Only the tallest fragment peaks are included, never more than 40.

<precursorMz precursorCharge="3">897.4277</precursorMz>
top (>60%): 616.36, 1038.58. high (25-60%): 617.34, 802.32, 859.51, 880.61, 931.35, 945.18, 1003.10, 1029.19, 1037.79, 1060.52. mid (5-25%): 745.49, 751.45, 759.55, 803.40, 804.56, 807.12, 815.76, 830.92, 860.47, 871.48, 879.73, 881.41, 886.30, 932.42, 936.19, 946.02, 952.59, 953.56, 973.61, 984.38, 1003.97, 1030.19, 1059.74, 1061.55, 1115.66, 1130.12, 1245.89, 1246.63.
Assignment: SIENEITSVDKDGEIEEGEPGSLSR (confidence 0.90)
PTMs: none
Formula: C110H180N30O48
Precursor mass error: +1.7 ppm
Cleavages seen: 11 of 24
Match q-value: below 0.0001
Residues whose order the peaks leave open: S1-I2, E3-E5, S8-V9, D10-E14, P20-R25
Annotated peaks:
y6 616.36
y8 802.32
y10 1060.52
y19(2+) 1003.10
b19(2+) 1037.79
b16(2+) 880.61
y9 931.35
y6 iso1 617.34
b19-18(2+) 1029.19
y16(2+) 859.51
b17(2+) 945.18
y20(2+) 1059.74
y10 iso1 1061.55
y8 iso1 803.40
y23(2+) 1245.89
b15-18(2+) 807.12
b14(2+) 759.55
y18(2+) 952.59
y9 iso1 932.42
b18(2+) or b9 973.61
y7 745.49
y23(3+) 830.92
b16-18(2+) 871.48
b17-18(2+) 936.19

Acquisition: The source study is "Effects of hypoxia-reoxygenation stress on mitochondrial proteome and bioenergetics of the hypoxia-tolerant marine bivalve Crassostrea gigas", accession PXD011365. The sample originates from Magallana gigas. Experimental condition: material: gill mitochondria; extract: phosphoprotein-enriched mitochondrial proteins. Peptides were produced with trypsin as the protease. Fragment masses are of low resolution, good to about 0.5 m/z.